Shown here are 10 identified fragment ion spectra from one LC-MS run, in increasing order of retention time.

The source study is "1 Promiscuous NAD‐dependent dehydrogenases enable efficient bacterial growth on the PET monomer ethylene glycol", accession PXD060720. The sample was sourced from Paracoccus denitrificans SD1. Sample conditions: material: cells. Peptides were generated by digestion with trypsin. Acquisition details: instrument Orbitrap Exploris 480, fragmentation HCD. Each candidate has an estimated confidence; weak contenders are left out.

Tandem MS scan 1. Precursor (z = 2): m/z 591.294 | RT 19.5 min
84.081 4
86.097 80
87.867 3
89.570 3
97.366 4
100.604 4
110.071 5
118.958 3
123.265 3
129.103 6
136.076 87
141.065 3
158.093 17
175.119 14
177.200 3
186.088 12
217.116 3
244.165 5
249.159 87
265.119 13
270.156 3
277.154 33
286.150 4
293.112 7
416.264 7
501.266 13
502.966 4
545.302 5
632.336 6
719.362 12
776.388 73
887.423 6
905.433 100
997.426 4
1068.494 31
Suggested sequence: IYEGSSEIQR
Confidence: confident
Lower-ranked matches: n/a
Modified residues: none | Bonds covered: 8 of 9 | Organism: Paracoccus denitrificans
Explained peaks: {"86.10": "immonium L/I", "136.08": "immonium Y", "158.09": "y1-NH3", "175.12": "y1", "249.16": "a2", "265.12": "YE-CO internal", "277.15": "b2", "286.15": "y2-NH3", "293.11": "YE internal", "416.26": "y3", "545.30": "y4", "632.34": "y5", "719.36": "y6", "776.39": "y7", "887.42": "y8-H2O", "905.43": "y8", "1068.49": "y9"}

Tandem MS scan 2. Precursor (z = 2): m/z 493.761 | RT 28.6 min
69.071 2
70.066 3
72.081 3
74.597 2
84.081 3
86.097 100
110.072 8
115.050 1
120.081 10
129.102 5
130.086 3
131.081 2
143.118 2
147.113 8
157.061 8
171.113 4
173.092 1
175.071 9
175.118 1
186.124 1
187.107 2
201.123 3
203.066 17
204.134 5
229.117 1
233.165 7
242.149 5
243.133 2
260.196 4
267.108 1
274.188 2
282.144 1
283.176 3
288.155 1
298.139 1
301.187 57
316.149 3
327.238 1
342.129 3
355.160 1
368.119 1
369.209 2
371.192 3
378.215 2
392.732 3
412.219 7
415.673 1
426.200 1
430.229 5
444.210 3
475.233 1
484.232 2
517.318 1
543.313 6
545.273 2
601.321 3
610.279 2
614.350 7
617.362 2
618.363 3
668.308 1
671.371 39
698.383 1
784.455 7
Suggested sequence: SDIGALEPGK
Confidence: confident
Lower-ranked matches: n/a
Modified residues: none | Bonds covered: 8 of 9 | Organism: Paracoccus denitrificans
Explained peaks: {"70.07": "immonium P", "84.08": "immonium K-NH3", "86.10": "immonium L/I", "129.10": "y1-H2O", "130.09": "y1-NH3", "143.12": "IG-CO internal", "147.11": "y1", "171.11": "IG internal", "175.07": "a2", "186.12": "y2-H2O", "187.11": "y2-NH3", "201.12": "DI-CO internal", "203.07": "b2", "204.13": "y2", "229.12": "DI internal", "242.15": "IGA internal", "243.13": "LE internal", "283.18": "y3-H2O", "288.16": "a3", "298.14": "b3-H2O", "301.19": "y3", "316.15": "b3", "355.16": "b4-H2O", "371.19": "GALE internal", "392.73": "y8++", "412.22": "y4-H2O", "426.20": "b5-H2O", "430.23": "y4", "444.21": "b5", "543.31": "y5", "614.35": "y6", "671.37": "y7", "784.46": "y8"}

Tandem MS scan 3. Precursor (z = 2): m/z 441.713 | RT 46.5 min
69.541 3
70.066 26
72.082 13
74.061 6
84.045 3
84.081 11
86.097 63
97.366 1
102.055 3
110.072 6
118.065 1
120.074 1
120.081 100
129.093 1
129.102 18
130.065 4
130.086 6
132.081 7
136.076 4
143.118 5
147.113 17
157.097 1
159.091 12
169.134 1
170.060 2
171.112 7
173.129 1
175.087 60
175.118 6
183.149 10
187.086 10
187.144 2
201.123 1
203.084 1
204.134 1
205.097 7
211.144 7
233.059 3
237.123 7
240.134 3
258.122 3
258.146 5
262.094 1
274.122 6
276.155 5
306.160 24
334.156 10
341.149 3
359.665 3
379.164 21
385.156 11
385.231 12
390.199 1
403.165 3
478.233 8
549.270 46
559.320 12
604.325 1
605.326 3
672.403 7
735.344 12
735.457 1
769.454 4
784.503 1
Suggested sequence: FWAVCEK
Confidence: fairly confident
Lower-ranked matches: n/a
Organism: Paracoccus denitrificans
Explained peaks: {"72.08": "immonium V", "84.05": "immonium E-H2O", "84.08": "immonium K-NH3", "102.06": "immonium E", "120.08": "immonium F", "129.10": "y1-H2O", "130.09": "y1-NH3", "143.12": "AV-CO internal", "147.11": "y1", "159.09": "immonium W", "171.11": "AV internal", "203.08": "VC internal", "233.06": "CE internal", "258.12": "WA internal", "258.15": "y2-H2O", "274.12": "AVC internal", "276.16": "y2", "306.16": "a2", "334.16": "b2", "359.67": "y6-NH3++", "379.16": "y3", "403.17": "AVCE internal", "478.23": "y4", "549.27": "y5", "735.34": "y6"}

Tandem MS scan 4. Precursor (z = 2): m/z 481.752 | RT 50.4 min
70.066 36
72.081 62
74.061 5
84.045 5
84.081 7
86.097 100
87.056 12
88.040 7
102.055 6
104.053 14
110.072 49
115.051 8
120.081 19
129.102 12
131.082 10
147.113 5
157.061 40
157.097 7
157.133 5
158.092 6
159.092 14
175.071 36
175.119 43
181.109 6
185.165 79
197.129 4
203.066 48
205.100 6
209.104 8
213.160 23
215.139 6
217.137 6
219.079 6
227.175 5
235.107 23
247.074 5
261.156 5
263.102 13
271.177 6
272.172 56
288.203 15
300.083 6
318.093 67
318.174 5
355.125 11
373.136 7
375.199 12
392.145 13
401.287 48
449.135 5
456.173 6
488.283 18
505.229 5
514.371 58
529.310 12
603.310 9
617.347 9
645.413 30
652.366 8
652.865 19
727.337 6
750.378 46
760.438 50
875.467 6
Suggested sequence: SDDMIILR
Confidence: confident
Lower-ranked matches: n/a
Modified residues: none | Bonds covered: 7 of 7 | Organism: Paracoccus denitrificans
Explained peaks: {"86.10": "immonium L/I", "88.04": "immonium D", "104.05": "immonium M", "158.09": "y1-NH3", "175.07": "a2", "175.12": "y1", "203.07": "b2", "219.08": "DM-CO internal", "227.18": "II internal", "247.07": "DM internal", "271.18": "y2-NH3", "288.20": "y2", "300.08": "b3-H2O", "318.09": "b3", "401.29": "y3", "449.14": "b4", "514.37": "y4", "645.41": "y5", "760.44": "y6", "875.47": "y7"}

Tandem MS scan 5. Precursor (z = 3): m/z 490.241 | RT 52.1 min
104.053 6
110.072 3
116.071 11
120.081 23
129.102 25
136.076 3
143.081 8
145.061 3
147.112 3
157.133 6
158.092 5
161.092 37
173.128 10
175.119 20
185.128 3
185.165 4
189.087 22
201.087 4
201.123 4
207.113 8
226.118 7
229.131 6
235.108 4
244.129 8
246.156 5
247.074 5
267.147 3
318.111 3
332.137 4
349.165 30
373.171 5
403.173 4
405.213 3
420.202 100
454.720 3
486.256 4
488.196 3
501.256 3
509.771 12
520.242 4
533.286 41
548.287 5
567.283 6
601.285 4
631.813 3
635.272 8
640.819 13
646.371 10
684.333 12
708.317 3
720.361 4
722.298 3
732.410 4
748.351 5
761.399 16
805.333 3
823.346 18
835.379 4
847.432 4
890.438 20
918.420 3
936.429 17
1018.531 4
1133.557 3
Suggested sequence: TSFDKEDLLACAR
Confidence: fairly confident
Lower-ranked matches: n/a
Organism: Paracoccus denitrificans
Explained peaks: {"120.08": "immonium F", "157.13": "LA-CO internal", "158.09": "y1-NH3", "161.09": "a2", "175.12": "y1", "185.13": "LA internal", "189.09": "b2", "207.11": "SF-CO internal", "229.13": "y2-NH3", "235.11": "SF internal", "244.13": "DK internal", "246.16": "y2", "267.15": "y5++", "332.14": "y3-NH3", "349.17": "y3", "373.17": "DKE internal", "403.17": "y4-NH3", "420.20": "y4", "486.26": "KEDL internal", "488.20": "DKED internal", "501.26": "y9-NH3++", "509.77": "y9++", "520.24": "FDKE internal", "533.29": "y5", "567.28": "y10++", "631.81": "y11-H2O++", "640.82": "y11++", "646.37": "y6", "684.33": "y12++", "708.32": "b6", "761.40": "y7", "805.33": "b7-H2O", "823.35": "b7", "890.44": "y8", "918.42": "b8-H2O", "936.43": "b8", "1018.53": "y9", "1133.56": "y10"}

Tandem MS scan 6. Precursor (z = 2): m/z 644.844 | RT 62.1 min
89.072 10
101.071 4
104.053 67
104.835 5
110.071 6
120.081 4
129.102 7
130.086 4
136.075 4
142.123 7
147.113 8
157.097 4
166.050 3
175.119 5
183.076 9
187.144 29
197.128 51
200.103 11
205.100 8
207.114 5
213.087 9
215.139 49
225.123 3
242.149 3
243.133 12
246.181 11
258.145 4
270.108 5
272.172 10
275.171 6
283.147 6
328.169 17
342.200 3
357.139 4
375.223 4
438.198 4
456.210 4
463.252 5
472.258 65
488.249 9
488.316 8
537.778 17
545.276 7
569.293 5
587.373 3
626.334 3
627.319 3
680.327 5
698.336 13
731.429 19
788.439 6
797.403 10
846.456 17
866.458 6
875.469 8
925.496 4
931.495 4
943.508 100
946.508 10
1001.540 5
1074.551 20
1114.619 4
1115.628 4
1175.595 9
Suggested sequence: ITMPDGSVLEVK
Confidence: confident
Lower-ranked matches: n/a
Modified residues: none | Bonds covered: 9 of 11 | Organism: Paracoccus denitrificans
Explained peaks: {"104.05": "immonium M", "129.10": "y1-H2O", "130.09": "y1-NH3", "147.11": "y1", "187.14": "a2", "197.13": "b2-H2O", "213.09": "PD internal", "215.14": "b2", "225.12": "LE-H2O internal", "243.13": "LE internal", "246.18": "y2", "270.11": "PDG internal", "328.17": "b3-H2O", "342.20": "VLE internal", "357.14": "PDGS internal", "375.22": "y3", "456.21": "PDGSV internal", "463.25": "y9-H2O++", "472.26": "y9++", "537.78": "y10++", "569.29": "PDGSVL internal", "587.37": "y5", "731.43": "y7", "846.46": "y8", "925.50": "y9-H2O", "943.51": "y9", "1074.55": "y10", "1175.60": "y11"}

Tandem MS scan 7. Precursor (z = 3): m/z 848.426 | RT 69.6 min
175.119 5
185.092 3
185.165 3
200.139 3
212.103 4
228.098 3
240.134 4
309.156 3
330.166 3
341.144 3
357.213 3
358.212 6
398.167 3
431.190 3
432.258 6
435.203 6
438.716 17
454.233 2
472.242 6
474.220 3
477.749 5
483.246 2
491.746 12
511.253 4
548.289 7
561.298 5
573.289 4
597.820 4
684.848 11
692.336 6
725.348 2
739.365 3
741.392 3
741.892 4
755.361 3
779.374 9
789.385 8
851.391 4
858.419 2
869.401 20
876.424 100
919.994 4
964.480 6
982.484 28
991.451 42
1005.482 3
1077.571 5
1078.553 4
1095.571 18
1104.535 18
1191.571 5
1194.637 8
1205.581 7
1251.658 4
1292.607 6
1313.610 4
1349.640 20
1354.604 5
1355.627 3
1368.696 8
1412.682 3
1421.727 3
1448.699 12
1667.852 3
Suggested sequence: EKVDPDANIIVGSTLDPSMEGSIR
Confidence: confident
Lower-ranked matches: n/a
Modified residues: none | Bonds covered: 17 of 23 | Organism: Paracoccus denitrificans
Explained peaks: {"175.12": "y1", "185.09": "PS internal", "240.13": "b2-H2O", "330.17": "TLD internal", "357.21": "b3", "358.21": "y3-NH3", "398.17": "PDAN internal", "432.26": "y4", "435.20": "b8++", "438.72": "y8++", "454.23": "b4-H2O", "472.24": "b4", "491.75": "b9++", "511.25": "PDANI internal", "548.29": "b10++", "561.30": "y5", "597.82": "b11++", "692.34": "y6", "755.36": "b7", "779.37": "y7", "851.39": "b8-H2O", "858.42": "y8-H2O", "869.40": "b8", "876.42": "y8", "964.48": "b9-H2O", "982.48": "b9", "991.45": "y9", "1078.55": "b10-NH3", "1095.57": "b10", "1104.54": "y10", "1194.64": "b11", "1205.58": "y11", "1251.66": "b12", "1292.61": "y12", "1349.64": "y13", "1421.73": "b14-H2O", "1448.70": "y14", "1667.85": "b16"}

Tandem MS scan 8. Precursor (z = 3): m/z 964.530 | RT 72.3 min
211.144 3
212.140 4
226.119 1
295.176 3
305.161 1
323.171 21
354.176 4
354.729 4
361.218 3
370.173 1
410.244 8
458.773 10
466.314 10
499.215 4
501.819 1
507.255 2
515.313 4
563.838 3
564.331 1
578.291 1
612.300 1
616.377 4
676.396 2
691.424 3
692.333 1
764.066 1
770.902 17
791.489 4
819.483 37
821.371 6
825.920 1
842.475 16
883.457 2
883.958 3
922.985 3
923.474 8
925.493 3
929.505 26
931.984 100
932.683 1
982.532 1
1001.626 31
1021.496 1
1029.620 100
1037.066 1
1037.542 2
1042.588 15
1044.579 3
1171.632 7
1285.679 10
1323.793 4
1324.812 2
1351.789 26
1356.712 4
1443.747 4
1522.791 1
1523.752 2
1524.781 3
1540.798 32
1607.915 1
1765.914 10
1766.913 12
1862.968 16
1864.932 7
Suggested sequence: RPIVPAGQPLPPQPSANEISPEALASVR
Confidence: confident
Lower-ranked matches: n/a
Modified residues: none | Bonds covered: 16 of 27 | Organism: Paracoccus denitrificans
Explained peaks: {"211.14": "PI internal", "226.12": "QP internal", "323.17": "PPQ internal", "354.18": "PAGQ internal", "361.22": "y3", "370.17": "PSAN internal", "410.24": "b8++", "458.77": "b9++", "466.31": "b4", "499.22": "PSANE internal", "507.26": "PPQPS internal", "515.31": "b10++", "563.84": "b11++", "578.29": "PPQPSA internal", "612.30": "PSANEI internal", "616.38": "y6", "676.40": "b13++", "691.42": "b7", "770.90": "y15++", "791.49": "a8", "819.48": "b8", "825.92": "y16-H2O++", "842.48": "y8", "883.46": "y17++", "883.96": "y17++ isotope", "922.99": "y18-H2O++", "923.47": "y18-NH3++", "925.49": "b18++", "929.51": "y9", "931.98": "y18++", "1001.63": "a10", "1029.62": "b10", "1042.59": "y10", "1171.63": "y11", "1285.68": "y12", "1323.79": "a13", "1351.79": "b13", "1356.71": "y13", "1443.75": "y14", "1522.79": "y15-H2O", "1540.80": "y15", "1765.91": "y17", "1766.91": "y17 isotope", "1862.97": "y18"}

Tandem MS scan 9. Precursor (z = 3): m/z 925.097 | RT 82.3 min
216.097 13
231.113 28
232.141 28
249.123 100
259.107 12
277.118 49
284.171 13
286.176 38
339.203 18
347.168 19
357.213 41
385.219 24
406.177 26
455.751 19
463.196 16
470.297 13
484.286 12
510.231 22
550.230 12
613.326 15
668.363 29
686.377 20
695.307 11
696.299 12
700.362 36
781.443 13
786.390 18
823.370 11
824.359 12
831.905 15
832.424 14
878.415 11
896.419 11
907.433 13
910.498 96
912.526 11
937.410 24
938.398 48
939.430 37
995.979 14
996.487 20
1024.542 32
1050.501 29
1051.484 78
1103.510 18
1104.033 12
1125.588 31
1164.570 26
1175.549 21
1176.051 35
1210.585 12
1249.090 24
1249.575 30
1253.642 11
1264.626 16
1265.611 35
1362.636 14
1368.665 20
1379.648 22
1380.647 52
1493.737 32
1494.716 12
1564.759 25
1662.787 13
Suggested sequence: EFFGSSQLSQFM[Oxidation]DQTNPLSEVTHK
Confidence: confident
Lower-ranked matches: n/a
Modified residues: oxidation on M12 | Bonds covered: 16 of 23 | Organism: Paracoccus denitrificans
Explained peaks: {"216.10": "SQ internal", "249.12": "a2", "259.11": "b2-H2O", "277.12": "b2", "284.17": "y2", "385.22": "y3", "406.18": "b3-H2O", "455.75": "y8++", "463.20": "b4-H2O", "484.29": "y4", "550.23": "b5-H2O", "613.33": "y5", "700.36": "y6", "823.37": "y14-NH3++", "831.91": "y14++", "878.42": "b8-H2O", "896.42": "b8", "907.43": "y16-CH4SO++", "910.50": "y8", "939.43": "y16++", "995.98": "y17++", "996.49": "y17++ isotope", "1024.54": "y9", "1051.48": "y18-NH3++", "1103.51": "y19++", "1125.59": "y10", "1175.55": "y21++", "1176.05": "y21++ isotope", "1249.09": "y22++", "1253.64": "y11", "1368.67": "y12", "1662.79": "y14"}

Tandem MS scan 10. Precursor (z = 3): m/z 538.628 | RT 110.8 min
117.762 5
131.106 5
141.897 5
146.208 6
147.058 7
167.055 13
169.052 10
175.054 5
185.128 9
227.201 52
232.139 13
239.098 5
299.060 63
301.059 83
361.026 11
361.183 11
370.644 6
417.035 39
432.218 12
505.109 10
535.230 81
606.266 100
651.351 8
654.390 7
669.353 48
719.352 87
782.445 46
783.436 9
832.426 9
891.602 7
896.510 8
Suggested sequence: LGAQALDLILACAEGR
Confidence: fairly confident
Lower-ranked matches: n/a
Organism: Paracoccus denitrificans
Explained peaks: {"147.06": "AC-CO internal", "175.05": "AC internal", "185.13": "AL internal", "232.14": "y2", "361.18": "y3", "432.22": "y4", "535.23": "y5", "606.27": "y6", "651.35": "b7-H2O", "669.35": "b7", "719.35": "y7", "782.45": "b8", "832.43": "y8"}